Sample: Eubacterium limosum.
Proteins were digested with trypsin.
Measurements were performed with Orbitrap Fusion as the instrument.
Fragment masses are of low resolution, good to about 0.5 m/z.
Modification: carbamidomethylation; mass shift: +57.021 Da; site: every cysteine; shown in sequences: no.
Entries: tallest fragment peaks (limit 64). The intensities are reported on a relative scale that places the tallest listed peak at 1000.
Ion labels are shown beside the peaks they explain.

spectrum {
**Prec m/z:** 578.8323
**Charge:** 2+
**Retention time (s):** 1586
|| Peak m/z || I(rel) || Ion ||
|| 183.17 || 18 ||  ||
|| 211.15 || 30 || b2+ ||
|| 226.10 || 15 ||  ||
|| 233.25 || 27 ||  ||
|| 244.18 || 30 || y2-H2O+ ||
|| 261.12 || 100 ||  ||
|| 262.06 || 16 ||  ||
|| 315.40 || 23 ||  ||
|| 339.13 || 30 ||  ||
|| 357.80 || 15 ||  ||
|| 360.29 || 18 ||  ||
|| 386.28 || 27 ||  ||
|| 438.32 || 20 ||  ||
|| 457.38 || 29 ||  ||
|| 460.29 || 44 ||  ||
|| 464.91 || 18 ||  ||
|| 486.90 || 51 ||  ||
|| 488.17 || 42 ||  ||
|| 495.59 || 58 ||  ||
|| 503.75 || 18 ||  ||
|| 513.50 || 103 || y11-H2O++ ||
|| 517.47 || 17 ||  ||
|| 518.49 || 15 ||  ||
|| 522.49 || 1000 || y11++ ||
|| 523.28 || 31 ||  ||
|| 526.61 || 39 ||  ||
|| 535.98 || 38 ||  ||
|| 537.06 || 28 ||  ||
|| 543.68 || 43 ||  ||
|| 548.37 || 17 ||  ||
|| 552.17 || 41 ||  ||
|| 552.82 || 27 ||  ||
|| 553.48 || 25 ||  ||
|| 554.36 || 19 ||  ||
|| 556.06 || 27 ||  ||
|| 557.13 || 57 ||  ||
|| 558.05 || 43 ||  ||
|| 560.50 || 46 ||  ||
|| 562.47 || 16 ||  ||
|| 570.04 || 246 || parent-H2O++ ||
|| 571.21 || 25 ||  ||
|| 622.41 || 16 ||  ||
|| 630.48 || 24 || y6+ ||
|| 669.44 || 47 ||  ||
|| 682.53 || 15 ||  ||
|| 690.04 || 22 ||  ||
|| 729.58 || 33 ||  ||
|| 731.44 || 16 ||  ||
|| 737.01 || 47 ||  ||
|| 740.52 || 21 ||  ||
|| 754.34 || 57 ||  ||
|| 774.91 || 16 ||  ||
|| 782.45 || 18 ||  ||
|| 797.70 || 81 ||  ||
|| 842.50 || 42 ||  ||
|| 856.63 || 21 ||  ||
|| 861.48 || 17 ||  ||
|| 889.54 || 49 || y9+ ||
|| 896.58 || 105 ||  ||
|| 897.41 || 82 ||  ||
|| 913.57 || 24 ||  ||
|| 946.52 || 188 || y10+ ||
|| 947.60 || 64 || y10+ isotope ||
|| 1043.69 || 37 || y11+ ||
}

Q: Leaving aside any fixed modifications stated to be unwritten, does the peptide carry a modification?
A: No modifications to list.

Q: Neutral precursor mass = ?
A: That works out to 1155.650 Da: (m/z − 1.00728) × 2.

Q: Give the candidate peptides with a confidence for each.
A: LPGGTTLAALDK
Reliability: 0.99

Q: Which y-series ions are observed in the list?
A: y6, y9, y10 and y11.